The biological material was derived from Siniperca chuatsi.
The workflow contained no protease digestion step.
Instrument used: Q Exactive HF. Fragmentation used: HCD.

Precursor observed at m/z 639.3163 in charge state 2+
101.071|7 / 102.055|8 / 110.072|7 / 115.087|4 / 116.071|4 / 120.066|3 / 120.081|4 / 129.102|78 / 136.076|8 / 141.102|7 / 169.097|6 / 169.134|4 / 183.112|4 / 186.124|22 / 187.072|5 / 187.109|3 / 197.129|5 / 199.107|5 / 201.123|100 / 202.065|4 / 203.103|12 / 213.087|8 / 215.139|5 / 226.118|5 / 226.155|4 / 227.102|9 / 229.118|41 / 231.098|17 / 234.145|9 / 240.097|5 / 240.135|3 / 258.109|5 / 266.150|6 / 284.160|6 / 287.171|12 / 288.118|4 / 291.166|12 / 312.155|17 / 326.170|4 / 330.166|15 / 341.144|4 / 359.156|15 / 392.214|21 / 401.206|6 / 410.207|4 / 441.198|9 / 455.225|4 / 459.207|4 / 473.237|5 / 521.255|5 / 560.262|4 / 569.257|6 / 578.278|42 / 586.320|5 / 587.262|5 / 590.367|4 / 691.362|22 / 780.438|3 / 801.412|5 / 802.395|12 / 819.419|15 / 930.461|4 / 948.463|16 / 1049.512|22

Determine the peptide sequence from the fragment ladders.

The precursor m/z of 639.3163 at charge 2+ translates to a neutral mass of 1276.618 Da.

We read the y series from the C-terminus, starting from water plus a proton (19.018):
y2 234.145: +215.127 = possibly K + S
y3 291.166: +57.021 = G
y4 392.214: +101.048 = T
y5 521.255: +129.041 = E
y6 578.278: +57.023 = G
y7 691.362: +113.084 = L/I
y8 819.419: +128.057 = Q
y9 948.463: +129.044 = E
y10 1049.512: +101.049 = T
Subtract the last y ion from the whole peptide (MH+): 228.11 = possibly D + L/I, or E + V

b ions, from the N-terminus, starting at a proton (1.007):
b2 229.118: +228.111 = possibly D + L/I, or E + V, or M + P
b3 330.166: +101.048 = T
b4 459.207: +129.041 = E
b5 587.262: +128.055 = Q

These steps get as far as [gap 228.111]TEQLGETG[gap 215.127], leaving the gaps open. Each L may be isoleucine.

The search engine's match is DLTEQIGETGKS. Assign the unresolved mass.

- DL: calculated 228.111, observed 228.111
- KS: calculated 215.127, observed 215.127
The whole peptide comes to 1276.615 Da, against 1276.618 measured.

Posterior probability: 0.99
Interpreted peaks: y2 234.145, y3 291.166, y4 392.214, y5 521.255, y6 578.278, y7 691.362, y8 819.419, y9 948.463, y10 1049.512, b2 229.118, b3 330.166, b4 459.207, b5 587.262, y6-H2O 560.262, y8-H2O 801.412, y8-NH3 802.395, y8-H2O++ 401.206, y9-H2O 930.461, b3-H2O 312.155, b4-H2O 441.198, b5-H2O 569.257, a2 201.123, int GK 186.124, int GE 187.072, int LT-H2O 197.129, int TE-CO 203.103, int TE-H2O 213.087, int LT 215.139, int TE 231.098, int EQ-H2O 240.097, int EQ 258.109, int TGK 287.171, int GET 288.118, int TEQ-H2O 341.144, int TEQ 359.156, imm. Q 101.071, imm. E 102.055